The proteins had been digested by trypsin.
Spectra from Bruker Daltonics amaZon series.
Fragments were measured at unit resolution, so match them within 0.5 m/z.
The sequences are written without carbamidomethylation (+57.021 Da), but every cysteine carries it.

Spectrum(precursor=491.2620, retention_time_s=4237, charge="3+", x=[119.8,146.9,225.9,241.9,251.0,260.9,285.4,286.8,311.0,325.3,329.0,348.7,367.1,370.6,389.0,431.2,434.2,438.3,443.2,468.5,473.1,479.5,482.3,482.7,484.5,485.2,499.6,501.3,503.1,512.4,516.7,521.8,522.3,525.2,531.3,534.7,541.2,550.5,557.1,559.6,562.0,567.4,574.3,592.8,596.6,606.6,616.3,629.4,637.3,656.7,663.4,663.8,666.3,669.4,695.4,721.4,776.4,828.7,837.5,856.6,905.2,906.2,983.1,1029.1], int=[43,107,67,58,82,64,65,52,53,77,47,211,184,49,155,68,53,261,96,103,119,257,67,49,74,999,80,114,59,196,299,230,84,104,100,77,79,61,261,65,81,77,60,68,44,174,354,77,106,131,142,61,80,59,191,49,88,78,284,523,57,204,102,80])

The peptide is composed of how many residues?
Peptide length = 13 residues.

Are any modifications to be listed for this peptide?
No, there is none to report.

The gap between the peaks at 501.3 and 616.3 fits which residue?
The difference is 115.0, which corresponds to aspartate (D), residue mass 115.0.

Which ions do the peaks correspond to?
501.3 = y_5 | 616.3 = y_6 | 776.4 = y_7 | 389.0 = y_7^2 | 574.3 = y_10^2 | 325.3 = b_3 | 438.3 = b_4 | 567.4 = b_5 | 348.7 = b_6^2 | 856.6 = b_7 | 521.8 = b_9^2 | 606.6 = b_11^2 | 541.2 = b_10-H2O^2 | 663.4 = b_12^2 or y_12-H2O^2 | 485.2 = parent-H2O^3

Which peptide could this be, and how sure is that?
KPVIEECDAGLLK [0.99]

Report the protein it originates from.
PocR domain-containing protein (dnm_049610, A0A975BPQ5), residues 78 to 90.

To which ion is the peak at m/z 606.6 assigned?
The ion b_11^2 gives the peak at m/z 606.6; it corresponds to the first 11 residues (KPVIEECDAGL), charge 2+.

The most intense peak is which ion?
The ion parent-H2O^3 accounts for m/z 485.2: the whole peptide after loss of water.